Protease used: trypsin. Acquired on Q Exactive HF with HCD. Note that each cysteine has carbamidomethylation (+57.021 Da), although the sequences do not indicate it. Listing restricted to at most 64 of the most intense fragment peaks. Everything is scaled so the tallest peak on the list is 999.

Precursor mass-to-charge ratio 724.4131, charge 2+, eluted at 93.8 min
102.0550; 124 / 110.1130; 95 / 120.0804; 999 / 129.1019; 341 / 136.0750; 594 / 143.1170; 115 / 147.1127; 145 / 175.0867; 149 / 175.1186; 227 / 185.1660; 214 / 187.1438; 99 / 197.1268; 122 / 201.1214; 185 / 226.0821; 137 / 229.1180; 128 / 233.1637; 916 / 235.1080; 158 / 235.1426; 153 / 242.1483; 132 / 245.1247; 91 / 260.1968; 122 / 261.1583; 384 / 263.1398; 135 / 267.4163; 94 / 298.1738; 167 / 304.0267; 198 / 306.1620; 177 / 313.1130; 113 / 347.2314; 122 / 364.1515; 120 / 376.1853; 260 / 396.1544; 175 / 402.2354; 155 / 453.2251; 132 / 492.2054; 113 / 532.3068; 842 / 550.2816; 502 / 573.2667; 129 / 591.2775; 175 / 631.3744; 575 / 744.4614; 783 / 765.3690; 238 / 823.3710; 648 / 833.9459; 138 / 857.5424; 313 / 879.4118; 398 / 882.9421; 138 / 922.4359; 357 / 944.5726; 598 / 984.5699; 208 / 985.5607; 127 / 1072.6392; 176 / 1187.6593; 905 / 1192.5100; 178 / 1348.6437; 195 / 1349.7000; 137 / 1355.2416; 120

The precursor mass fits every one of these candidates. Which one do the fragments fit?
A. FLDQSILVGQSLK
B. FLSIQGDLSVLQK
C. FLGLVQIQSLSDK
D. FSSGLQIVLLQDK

Answer: A

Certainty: confident
Matched peaks:
120.0804	imm. F
233.1637	a2
1187.6593	y11
532.3068	y5
744.4614	y7
944.5726	y9
631.3744	y6
261.1583	b2
129.1019	y1-18
857.5424	y8
376.1853	b3
201.1214	internal SI
1072.6392	y10
591.2775	b5
147.1127	y1
573.2667	b5-18
229.1180	internal LD
260.1968	y2
347.2314	y3